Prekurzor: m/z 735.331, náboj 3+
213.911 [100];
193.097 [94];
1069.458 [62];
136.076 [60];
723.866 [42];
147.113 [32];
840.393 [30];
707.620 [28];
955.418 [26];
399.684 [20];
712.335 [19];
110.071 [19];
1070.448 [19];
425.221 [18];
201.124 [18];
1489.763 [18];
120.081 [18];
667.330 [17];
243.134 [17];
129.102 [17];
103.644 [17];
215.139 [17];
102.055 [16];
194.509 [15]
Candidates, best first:
1. GYPSSTNVETVNDGAESAMFK	0.90
Monoisotopic mass: 2202.9739 Da
Backbone bonds with an ion: 6 of 20
Protein: Advillin (Avil, O88398)
Observed mass: 2202.971 Da
Peak annotations: y1 (147.113); y3 (425.221); y6 (712.335); y8 (840.393); y9 (955.418); y10 (1069.458); y1-H2O (129.102); a2 (193.097); int TV (201.124); imm(E) (102.055); imm(F) (120.081); imm(Y) (136.076)

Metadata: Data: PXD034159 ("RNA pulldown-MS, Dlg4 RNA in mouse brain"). Derived from Mus musculus. Experimental condition: material: brain lysate; extract: RNA pulldown eluate (biotin elution). The proteins had been digested by trypsin. Spectrometer: Q Exactive HF.